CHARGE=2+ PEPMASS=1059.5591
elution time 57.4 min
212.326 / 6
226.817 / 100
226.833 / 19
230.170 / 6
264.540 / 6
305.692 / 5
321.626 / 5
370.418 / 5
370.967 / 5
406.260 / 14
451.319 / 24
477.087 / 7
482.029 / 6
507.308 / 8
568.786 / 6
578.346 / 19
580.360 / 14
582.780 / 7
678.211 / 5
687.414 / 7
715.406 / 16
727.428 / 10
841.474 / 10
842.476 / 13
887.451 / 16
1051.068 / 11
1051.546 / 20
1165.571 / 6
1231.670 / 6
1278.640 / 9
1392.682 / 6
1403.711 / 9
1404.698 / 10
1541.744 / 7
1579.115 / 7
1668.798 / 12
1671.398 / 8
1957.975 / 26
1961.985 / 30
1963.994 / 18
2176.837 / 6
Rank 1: [+304.2071]-TTAHGDNYINFEK[+304.2071]
Confidence: 0.99
Alternative assignments: nothing close
Mods: a TMTpro tag on the N-terminus and a TMTpro tag on K13
Intensity explained: 29%
Backbone bonds with an ion: 10 of 12
Source protein: Cytochrome c oxidase subunit 1 (ctaD, Q6MR14)
Residues: 4-16
Protein's organism: Bdellovibrio bacteriovorus
Assigned peaks: y1+ = 451.319, y2+ = 580.360, y3+ = 727.428, y4+ = 841.474, y7+ = 1231.670, y9+ = 1403.711, b1+ = 406.260, b2+ = 507.308, b3+ = 578.346, b4+ = 715.406, b6+ = 887.451, b8++ = 582.780

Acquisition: Sample organism: Bdellovibrio bacteriovorus HD100. Conditions of this sample: strain: HD100 and K-12 MG1655; material: cell pellet; genotype: wild type; medium: Ca/HEPES buffer. Proteins were cut into peptides with trypsin. Instrument for these spectra: Orbitrap Fusion Lumos.